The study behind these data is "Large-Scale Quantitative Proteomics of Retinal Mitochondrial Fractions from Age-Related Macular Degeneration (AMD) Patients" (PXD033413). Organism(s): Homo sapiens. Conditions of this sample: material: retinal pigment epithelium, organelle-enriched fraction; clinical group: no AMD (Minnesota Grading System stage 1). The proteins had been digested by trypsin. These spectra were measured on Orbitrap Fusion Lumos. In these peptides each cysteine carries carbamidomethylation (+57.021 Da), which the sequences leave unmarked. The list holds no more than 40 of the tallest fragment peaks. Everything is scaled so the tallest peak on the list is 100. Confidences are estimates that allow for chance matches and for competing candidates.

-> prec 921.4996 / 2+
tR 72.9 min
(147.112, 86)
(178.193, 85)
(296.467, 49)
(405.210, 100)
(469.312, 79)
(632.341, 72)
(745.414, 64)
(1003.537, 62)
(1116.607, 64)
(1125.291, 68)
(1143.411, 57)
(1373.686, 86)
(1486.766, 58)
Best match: LNKLEQLEELNLSGNK (confidence 90%)
Chemical formula: C79H136N22O28
Monoisotopic mass: 1840.9894 Da
Precursor mass error: -2.6 ppm
Matched intensity: 65%
Bonds covered: 7 of 15
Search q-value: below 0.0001
Protein match: PH domain leucine-rich repeat-containing protein phosphatase 2 (PHLPP2, Q6ZVD8)
Species: Homo sapiens
Residues the ladder does not order: L1-K3, E5-Q6, L7-E9, N11-L12, S13-N15
Peak assignments:
* 147.112 = y1
* 405.210 = y4
* 469.312 = b4
* 632.341 = y6
* 745.414 = y7
* 1116.607 = y10
* 1373.686 = y12
* 1486.766 = y13